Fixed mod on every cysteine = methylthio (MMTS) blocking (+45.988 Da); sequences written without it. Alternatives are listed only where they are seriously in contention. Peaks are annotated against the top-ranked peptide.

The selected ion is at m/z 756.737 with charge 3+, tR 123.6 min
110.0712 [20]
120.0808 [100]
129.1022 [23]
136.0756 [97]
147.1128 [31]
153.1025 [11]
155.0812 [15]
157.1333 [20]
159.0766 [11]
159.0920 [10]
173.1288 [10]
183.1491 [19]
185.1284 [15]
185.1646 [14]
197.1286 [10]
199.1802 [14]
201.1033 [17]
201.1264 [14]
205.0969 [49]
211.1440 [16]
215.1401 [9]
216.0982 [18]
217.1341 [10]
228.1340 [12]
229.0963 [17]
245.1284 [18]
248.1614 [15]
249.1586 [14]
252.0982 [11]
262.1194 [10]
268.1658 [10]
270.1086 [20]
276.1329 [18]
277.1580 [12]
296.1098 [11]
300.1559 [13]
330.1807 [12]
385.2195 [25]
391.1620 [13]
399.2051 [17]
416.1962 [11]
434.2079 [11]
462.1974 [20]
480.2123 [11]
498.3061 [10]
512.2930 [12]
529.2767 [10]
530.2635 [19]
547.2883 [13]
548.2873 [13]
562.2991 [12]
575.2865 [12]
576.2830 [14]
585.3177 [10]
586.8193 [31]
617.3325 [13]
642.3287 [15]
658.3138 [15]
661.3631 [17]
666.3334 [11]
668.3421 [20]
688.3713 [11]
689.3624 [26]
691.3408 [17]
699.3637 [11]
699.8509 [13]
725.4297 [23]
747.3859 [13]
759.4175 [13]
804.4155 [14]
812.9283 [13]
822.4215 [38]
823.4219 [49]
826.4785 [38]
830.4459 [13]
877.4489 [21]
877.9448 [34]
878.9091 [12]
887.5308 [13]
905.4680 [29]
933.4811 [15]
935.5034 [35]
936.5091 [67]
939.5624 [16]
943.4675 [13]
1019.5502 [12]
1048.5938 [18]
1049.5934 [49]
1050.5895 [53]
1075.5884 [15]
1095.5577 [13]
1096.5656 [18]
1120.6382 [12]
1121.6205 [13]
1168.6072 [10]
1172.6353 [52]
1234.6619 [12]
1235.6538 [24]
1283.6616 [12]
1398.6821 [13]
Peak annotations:
147.1128 → y1 +K
562.2991 → y4 +TWQ
691.3408 → y5 +E
804.4155 → y6 +L
905.4680 → y7 +T
1075.5884 → y9 +GI
1172.6353 → y10 +P
586.8193 → y10^2
668.3421 → y11^2 +Y
228.1340 → b2 +VQ
576.2830 → b6
689.3624 → b7 +I
933.4811 → b9 +PF
1096.5656 → b10 +Y
129.1022 → y1-H2O
661.3631 → a7
262.1194 → FGG internal
268.1658 → GIP internal
416.1962 → TWQ internal
530.2635 → LETW internal
120.0808 → imm(F)
136.0756 → imm(Y)
159.0920 → imm(W)
Interpretation: VQSFGGIPFYPGITLETWQK
Confidence in the match: high
Formula: C109H158N24O29 | Cleavages seen: 11 of 19 | From protein: Macrophage-expressed gene 1 protein (Mpeg1, Q9WV57) | Position in protein: 275-294 | Protein's organism: Rattus norvegicus | Residues whose order the peaks leave open: V1-Q2, S3-G6, P8-F9, G12-I13, T17-Q19

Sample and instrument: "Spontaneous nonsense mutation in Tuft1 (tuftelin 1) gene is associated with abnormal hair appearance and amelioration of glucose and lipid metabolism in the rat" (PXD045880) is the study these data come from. Source species: Rattus norvegicus. Recorded for this sample: strain: BXH6 recombinant inbred; material: liver; genotype: Tuft1 nonsense mutant. The enzyme used for digestion was trypsin. The mass spectrometer used was Orbitrap Exploris 480, with HCD as the fragmentation method.